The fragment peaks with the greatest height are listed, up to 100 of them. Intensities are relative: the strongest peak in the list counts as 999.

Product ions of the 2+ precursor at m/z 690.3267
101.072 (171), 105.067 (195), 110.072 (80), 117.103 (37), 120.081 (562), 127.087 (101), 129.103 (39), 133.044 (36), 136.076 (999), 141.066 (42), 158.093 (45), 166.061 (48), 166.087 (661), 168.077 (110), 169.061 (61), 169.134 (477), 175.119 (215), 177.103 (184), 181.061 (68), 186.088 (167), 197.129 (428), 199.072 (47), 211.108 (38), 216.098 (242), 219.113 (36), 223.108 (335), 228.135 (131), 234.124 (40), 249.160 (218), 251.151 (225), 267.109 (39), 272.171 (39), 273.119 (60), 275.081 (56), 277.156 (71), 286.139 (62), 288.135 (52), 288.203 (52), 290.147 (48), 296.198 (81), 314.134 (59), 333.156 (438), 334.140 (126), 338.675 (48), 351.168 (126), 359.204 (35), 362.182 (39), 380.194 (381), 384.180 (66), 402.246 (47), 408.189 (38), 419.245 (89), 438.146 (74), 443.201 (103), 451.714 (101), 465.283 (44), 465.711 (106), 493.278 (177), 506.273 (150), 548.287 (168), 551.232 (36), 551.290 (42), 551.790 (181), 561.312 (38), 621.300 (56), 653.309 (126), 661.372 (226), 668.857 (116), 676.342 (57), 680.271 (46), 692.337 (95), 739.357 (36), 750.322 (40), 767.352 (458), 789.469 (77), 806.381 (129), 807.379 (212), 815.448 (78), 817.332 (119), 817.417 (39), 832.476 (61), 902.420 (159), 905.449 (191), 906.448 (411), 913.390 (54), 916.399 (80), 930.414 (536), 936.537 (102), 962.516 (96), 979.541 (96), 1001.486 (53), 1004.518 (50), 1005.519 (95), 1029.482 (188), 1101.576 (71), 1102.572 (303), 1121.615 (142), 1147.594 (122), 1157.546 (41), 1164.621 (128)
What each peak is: 166.087: y1 +F, 223.108: y2 +G, 351.168: y3 +Q, 251.151: b2 +IH, 380.194: b3 +E, 493.278: b4 +I, 653.309: b5 +C(cam), 767.352: b6 +N, 384.180: b6 2+, 930.414: b7 +Y, 465.711: b7 2+, 1029.482: b8 +V, 1157.546: b9 +Q, 333.156: y3-H2O, 334.140: y3-NH3, 362.182: b3-H2O, 750.322: b6-NH3, 913.390: b7-NH3, 465.283: a4, 739.357: a6, 902.420: a7, 1001.486: a8, 438.146: C(cam)NY internal, 551.232: IC(cam)NY internal, 101.072: immonium Q, 110.072: immonium H, 120.081: immonium F, 133.044: immonium C(cam), 136.076: immonium Y
Match: IHEIC(cam)NYVQGF (99%)
Mods: carbamidomethylation on C5 | Formula: C62H90N16O18S | Precursor mass error: +3.5 ppm | Intensity explained: 45% | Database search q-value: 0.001 | Protein match: Acetyl-CoA decarbonylase/synthase complex subunit beta (cdhC, A0A8T4H066) | Organism: Methanococcus maripaludis | Observed mass: 1378.639 Da | Stretches of unproven order: I1-H2

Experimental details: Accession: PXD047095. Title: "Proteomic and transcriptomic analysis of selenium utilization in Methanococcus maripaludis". Taxonomy: Methanococcus maripaludis. Experimental condition: strain: JJ (DSM 2067); genome: CP026606; material: cells; medium: McSe medium. Proteolysis: trypsin. Precursors were fragmented using HCD; instrument: Q Exactive.